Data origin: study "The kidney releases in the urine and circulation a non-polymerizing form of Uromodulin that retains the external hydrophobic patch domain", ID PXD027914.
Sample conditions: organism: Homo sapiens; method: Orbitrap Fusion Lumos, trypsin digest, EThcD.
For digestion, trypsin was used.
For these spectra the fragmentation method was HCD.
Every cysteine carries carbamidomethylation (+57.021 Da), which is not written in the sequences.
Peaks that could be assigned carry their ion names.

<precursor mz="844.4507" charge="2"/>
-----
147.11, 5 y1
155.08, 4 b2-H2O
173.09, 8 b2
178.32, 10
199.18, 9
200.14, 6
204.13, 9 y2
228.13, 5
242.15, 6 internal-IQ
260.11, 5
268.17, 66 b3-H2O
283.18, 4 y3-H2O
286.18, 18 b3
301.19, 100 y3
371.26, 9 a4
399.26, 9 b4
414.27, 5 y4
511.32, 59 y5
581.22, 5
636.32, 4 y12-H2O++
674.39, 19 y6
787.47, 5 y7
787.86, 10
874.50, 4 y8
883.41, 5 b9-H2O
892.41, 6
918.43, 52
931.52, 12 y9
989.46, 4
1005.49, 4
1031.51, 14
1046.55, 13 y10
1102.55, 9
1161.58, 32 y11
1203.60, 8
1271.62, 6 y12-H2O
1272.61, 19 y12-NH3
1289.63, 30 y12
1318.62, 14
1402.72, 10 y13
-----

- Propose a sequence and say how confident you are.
  1. ATLIQDDGSLYPLPGK [99%]

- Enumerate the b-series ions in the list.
  b2, b3 and b4.